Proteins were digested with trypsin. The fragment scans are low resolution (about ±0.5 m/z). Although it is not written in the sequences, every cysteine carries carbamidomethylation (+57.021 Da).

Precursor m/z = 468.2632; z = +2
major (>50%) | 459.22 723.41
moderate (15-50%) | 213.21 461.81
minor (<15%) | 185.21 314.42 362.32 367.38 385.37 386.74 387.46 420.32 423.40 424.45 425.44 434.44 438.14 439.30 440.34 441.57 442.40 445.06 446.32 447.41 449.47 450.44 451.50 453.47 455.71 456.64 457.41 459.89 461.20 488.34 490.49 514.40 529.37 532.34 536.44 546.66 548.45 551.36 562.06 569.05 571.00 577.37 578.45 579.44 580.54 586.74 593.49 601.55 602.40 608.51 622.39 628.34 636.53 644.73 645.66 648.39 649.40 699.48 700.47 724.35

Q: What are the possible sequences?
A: LVTAFEQK [90%]

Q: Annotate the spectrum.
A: 551.36 [y4]; 622.39 [y5]; 723.41 [y6]; 213.21 [b2]; 385.37 [b4]; 532.34 [b5]; 367.38 [b4-H2O]; 514.40 [b5-H2O]; 185.21 [a2]; 459.22 [precursor-H2O++]; 724.35 [y6 13C]

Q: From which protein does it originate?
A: FAM65 N-terminal domain-containing protein (A0A8W8NKI8), residues 794 to 801 (not unique: other genes encoding it, 2).

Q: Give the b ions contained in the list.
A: b2, b4 and b5.

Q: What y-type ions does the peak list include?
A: y4, y5 and y6.